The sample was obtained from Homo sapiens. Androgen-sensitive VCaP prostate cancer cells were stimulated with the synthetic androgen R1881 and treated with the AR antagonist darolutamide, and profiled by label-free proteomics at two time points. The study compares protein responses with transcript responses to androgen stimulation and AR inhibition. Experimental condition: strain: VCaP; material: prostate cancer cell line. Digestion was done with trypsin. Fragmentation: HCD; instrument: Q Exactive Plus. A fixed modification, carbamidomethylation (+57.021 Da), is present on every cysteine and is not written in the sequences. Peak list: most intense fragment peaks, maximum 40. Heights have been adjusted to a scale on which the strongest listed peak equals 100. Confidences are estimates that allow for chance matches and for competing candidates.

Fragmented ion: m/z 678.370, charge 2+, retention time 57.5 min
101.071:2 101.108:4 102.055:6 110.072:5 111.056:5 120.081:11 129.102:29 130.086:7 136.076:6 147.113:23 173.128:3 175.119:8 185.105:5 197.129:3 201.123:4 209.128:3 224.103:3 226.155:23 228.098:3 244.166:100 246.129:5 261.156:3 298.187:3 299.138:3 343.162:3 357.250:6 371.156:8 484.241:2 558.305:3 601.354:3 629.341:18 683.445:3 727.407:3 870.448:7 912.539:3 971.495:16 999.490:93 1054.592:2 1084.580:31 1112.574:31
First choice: [+27.9949]-RIPYAPSGEIPK
Probability: 80%
Other possibilities: something else (20%)
Precursor neutral mass: 1354.725 Da
Peak identities: 101.108: K immonium, 102.055: E immonium, 129.102: y1-H2O, 130.086: y1-NH3, 136.076: Y immonium, 147.113: y1, 185.105: b1, 226.155: y2-H2O, 244.166: y2, 298.187: b2, 357.250: y3, 371.156: int PSGE, 484.241: int PSGEI, 558.305: b4, 629.341: b5, 870.448: b8, 971.495: a9, 999.490: b9, 1084.580: a10, 1112.574: b10